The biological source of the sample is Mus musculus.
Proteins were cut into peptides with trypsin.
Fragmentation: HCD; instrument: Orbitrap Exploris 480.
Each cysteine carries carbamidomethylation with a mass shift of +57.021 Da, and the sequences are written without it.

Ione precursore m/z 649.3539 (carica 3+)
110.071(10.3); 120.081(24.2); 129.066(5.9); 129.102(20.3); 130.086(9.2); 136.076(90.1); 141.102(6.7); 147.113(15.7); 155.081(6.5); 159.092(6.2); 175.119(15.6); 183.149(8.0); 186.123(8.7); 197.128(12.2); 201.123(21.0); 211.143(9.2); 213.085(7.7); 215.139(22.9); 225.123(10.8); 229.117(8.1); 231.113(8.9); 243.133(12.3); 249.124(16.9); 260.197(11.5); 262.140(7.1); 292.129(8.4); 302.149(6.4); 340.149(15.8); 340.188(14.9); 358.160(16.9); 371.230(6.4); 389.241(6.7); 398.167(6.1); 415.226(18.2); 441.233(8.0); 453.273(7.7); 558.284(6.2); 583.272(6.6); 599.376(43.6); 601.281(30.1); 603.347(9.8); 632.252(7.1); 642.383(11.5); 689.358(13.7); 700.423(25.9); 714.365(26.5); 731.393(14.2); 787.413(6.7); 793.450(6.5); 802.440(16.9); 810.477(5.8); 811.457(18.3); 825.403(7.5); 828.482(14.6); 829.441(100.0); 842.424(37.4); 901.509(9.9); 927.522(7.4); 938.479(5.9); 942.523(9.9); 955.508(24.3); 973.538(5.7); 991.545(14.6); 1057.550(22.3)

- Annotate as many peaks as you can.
  136.076 is immonium Y; 599.376 is y5; 842.424 is b7; 601.281 is b5; 714.365 is b6; 700.423 is y6; 955.508 is b8; 201.123 is LD-CO internal; 129.102 is y1-H2O; 811.457 is y7-NH3; 147.113 is y1; 340.188 is b3-NH3; 828.482 is y7; 991.545 is y8; 260.197 is y2; 211.143 is PL internal; 130.086 is y1-NH3; 292.129 is YQ internal; 229.117 is LD internal; 183.149 is PL-CO internal; 441.233 is TPLE internal; 453.273 is PLEL internal; 825.403 is b7-NH3; 389.241 is y3; 583.272 is b5-H2O; 371.230 is y3-H2O; 938.479 is b8-NH3; 810.477 is y7-H2O; 973.538 is y8-H2O

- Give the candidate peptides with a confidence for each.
  KLDEDLQLYQTPLELK
Confidence: very high, 99%
Another precursor seems to contribute: ELDLPEELVSR, charge 2, m/z 650.34; its peaks: 175.119 is y1; 243.133 is b2; 358.160 is b3; 603.347 is y5; 829.441 is y7; 942.523 is y8; 1057.550 is y9